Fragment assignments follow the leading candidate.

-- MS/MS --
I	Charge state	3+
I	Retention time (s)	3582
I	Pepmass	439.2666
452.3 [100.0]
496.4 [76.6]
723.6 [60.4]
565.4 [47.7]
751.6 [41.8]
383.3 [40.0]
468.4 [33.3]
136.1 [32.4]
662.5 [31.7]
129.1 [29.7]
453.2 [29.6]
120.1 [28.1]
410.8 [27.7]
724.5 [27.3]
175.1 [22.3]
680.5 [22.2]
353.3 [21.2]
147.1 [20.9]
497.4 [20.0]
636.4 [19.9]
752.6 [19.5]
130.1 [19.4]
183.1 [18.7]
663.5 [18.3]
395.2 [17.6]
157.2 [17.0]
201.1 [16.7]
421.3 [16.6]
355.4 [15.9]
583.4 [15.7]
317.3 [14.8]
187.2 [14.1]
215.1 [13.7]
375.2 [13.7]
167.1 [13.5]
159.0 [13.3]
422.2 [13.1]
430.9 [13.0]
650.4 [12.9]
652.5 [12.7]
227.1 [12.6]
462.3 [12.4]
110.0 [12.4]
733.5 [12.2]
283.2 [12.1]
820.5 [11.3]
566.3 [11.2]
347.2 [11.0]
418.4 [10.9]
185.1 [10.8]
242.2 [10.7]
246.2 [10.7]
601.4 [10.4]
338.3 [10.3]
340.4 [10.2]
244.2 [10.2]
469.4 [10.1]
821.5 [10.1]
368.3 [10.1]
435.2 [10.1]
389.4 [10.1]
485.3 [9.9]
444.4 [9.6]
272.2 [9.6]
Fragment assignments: 175.1 = y1 | 395.2 = y3 | 452.3 = y4 | 565.4 = y5 | 636.4 = y6 | 723.6 = y7 | 820.5 = y8 | 410.8 = y8++ | 383.3 = b3 | 496.4 = b4 | 680.5 = b6 | 751.6 = b7 | 157.2 = y1-H2O | 215.1 = y2-NH3 | 435.2 = y4-NH3 | 662.5 = b6-H2O | 355.4 = a3 | 468.4 = a4 | 136.1 = Imm-Y | 453.2 = y4 M+1 | 497.4 = b4 M+1 | 566.3 = y5 M+1 | 724.5 = y7 M+1 | 752.6 = b7 M+1
Sequence: RLLIPSALGYGR
Confidence: very high, 99%
PTMs: none
Formula: C60H102N18O15
Monoisotopic mass: 1314.7772 Da
Mass error: +0.6 ppm
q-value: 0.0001
Organism: Toxoplasma gondii
Measured neutral mass: 1314.778 Da

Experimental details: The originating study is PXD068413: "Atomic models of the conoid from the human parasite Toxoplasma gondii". This sample is of Toxoplasma gondii origin. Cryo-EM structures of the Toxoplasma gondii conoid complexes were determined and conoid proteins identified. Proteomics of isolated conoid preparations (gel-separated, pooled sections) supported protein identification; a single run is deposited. Protease used: trypsin. Mass spectrometer used: Orbitrap Eclipse. Fragment tolerance: 0.5 m/z.